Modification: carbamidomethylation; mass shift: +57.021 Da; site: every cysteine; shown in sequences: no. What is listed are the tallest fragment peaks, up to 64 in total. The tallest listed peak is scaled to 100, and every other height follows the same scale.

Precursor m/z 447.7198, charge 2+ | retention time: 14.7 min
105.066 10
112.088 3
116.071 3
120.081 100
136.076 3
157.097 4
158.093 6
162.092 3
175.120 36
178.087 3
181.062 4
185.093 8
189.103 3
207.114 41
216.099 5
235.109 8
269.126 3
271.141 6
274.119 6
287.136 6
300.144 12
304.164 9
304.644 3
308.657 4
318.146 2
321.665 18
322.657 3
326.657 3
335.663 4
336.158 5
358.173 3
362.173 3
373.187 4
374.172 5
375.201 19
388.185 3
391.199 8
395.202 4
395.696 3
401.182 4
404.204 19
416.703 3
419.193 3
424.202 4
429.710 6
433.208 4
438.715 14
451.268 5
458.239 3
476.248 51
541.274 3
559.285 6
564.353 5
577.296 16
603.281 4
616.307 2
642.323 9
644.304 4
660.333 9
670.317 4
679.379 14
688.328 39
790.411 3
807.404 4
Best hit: LSQFDER
Match confidence: 0.35
Competing matches: SLM(ox)KN(deam)ER [0.20]; something else [0.45]
More than one peptide fits the precursor and some of the fragments.
What each peak is for the leading candidate: R-NH3 immonium at 112.088; F immonium at 120.081; y1-NH3+ at 158.093; y1+ at 175.120; y2-NH3+ at 287.136; y2+ at 304.164; y3-H2O+ at 401.182; y3+ at 419.193; precursor-H2O++ at 438.715; b4-H2O+ at 458.239; b4+ at 476.248

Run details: Species: Mus musculus. The sample: strain: C2C12; material: cells; treatment: lactate; dose: 50 mM; extract: anti-lactyl-lysine immunoprecipitation. The protease used was trypsin. Which instrument and fragmentation? Orbitrap Exploris 480 and HCD.